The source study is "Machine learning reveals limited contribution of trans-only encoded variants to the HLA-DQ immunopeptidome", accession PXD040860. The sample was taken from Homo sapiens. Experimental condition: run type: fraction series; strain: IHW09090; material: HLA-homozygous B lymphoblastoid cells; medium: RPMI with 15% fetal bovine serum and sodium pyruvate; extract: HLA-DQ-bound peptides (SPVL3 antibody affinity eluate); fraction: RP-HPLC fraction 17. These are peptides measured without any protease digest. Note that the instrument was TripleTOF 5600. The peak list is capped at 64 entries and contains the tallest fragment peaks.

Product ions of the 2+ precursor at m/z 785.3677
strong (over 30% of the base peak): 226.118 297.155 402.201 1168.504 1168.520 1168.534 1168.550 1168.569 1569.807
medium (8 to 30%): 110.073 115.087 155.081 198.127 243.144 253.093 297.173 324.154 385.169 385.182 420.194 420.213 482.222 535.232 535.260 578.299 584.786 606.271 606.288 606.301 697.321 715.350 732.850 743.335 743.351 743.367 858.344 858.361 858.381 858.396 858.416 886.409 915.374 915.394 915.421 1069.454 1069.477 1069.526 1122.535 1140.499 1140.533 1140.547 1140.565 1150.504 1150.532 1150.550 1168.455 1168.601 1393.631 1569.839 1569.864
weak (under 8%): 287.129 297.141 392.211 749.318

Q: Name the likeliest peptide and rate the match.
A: GPQHWHDGPGVPQAS
Certainty: 0.99
Other contenders: -

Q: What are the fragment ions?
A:
H immonium: 110.073
b2: 155.081
int(PQA): 297.155
y4-NH3: 385.169
y4: 402.201
b4: 420.194
b10 2+: 535.232
b5: 606.271
b13 2+: 697.321
b14 2+: 732.850
b6: 743.335
b7: 858.361
b8: 915.394
b10: 1069.454
a11: 1140.533
b11-H2O: 1150.504
y11: 1150.532
b11: 1168.534
b13: 1393.631

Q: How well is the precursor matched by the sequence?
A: With a calculated m/z of 785.3633, the error comes to +5.6 ppm.

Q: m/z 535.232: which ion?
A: mz=535.232; ion=b10 2+; description=the first 10 residues (GPQHWHDGPG), charge 2+